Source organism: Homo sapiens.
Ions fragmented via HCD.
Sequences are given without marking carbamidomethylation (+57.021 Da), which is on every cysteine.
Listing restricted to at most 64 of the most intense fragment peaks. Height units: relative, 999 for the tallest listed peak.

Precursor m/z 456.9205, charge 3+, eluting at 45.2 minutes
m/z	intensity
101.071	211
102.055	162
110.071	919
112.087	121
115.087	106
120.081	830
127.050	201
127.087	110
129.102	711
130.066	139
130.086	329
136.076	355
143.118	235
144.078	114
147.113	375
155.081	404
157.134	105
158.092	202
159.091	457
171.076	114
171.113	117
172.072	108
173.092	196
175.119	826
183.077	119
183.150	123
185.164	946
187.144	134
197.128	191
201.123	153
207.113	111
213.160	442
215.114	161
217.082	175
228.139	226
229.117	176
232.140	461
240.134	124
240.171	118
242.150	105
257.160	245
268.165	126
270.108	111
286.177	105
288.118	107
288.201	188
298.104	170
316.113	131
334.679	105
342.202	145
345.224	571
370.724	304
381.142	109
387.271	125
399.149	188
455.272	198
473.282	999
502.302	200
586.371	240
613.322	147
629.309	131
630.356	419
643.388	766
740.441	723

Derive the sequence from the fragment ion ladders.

For the precursor at m/z 456.9205 in charge state 3+, the neutral mass is 1367.740 Da.

Reading the y ions from the C-terminus, with water plus a proton (19.018) as the start:
y1 175.119: +156.101 = R
y2 232.140: +57.021 = G
y3 345.224: +113.084 = L/I
y4 473.282: +128.058 = Q
y5 586.371: +113.089 = L/I
y6 643.388: +57.017 = G
y7 740.441: +97.053 = P
From the last y ion to the whole peptide (MH+): 628.31 = an unread stretch

b series (read from the N-terminus; start 1.007, a proton):
b2 213.160: +212.153 = possibly L/I + V
b3 342.202: +129.042 = E
b ion 629.309: +287.107 = possibly T + W

Together the steps give (212.153 Da)E(287.107 Da)PGLQLGR, with each open stretch written as its mass. L is written for L/I.

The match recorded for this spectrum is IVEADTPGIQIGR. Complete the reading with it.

212.153 Da is IV, whose residues add up to 212.152.
287.107 Da is ADT, whose residues add up to 287.112.
Total: 1367.741 Da calculated, 1367.740 Da from the precursor.

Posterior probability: 99%
Interpreted peaks:
y1 175.12
y2 232.14
y3 345.22
y4 473.28
y5 586.37
y6 643.39
y7 740.44
y7^2+ 370.72
b2 213.16
b3 342.20
b6 629.31
y1-NH3 158.09
y2-NH3 215.11
y4-H2O 455.27
a2 185.16
int. PGI 268.17
int. ADT-H2O 270.11
int. ADT 288.12
int. EAD-H2O 298.10
int. EAD 316.11
Imm-Q 101.07
Imm-E 102.06
Imm-R-NH3 112.09